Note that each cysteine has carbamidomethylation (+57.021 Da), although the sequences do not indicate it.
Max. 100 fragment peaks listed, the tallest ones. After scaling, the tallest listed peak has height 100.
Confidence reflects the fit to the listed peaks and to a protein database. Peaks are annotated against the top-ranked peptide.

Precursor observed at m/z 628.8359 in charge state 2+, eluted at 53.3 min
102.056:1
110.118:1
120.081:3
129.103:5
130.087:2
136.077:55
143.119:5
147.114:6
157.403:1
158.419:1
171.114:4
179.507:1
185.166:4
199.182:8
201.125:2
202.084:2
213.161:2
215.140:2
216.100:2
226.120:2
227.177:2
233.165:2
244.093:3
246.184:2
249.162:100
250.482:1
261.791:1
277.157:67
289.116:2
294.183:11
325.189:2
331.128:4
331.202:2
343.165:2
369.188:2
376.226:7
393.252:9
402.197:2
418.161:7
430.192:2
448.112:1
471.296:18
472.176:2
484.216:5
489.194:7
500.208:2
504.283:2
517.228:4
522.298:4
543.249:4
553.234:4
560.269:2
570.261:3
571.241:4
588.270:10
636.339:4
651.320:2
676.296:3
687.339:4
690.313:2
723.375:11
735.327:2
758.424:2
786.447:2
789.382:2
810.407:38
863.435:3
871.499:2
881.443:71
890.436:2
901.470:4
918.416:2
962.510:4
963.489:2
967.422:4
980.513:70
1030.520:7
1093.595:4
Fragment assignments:
147.114: y1
294.183: y2
393.252: y3
522.298: y4
636.339: y5
723.375: y6
810.407: y7
881.443: y8
980.513: y9
1093.595: y10
277.157: b2
376.226: b3
963.489: b9
129.103: y1-H2O
130.087: y1-NH3
504.283: y4-H2O
863.435: y8-H2O
962.510: y9-H2O
249.162: a2
143.119: VA-CO internal
171.114: VA internal
185.166: LV-CO internal
202.084: SN internal
213.161: LV internal
216.100: NE-CO internal
244.093: NE internal
289.116: SSN internal
331.128: SNE internal
343.165: NEV internal
418.161: SSNE internal
102.056: immonium E
120.081: immonium F
136.077: immonium Y
Shortlist: {"YLVASSNEVFK": "confident, 99%"}
PTMs: none
Elemental formula: C58H89N13O18
Share of listed intensity explained: 78%
Backbone bonds with an ion: 10 of 10

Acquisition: The protease here was trypsin. Instrument: Orbitrap Fusion Lumos, HCD.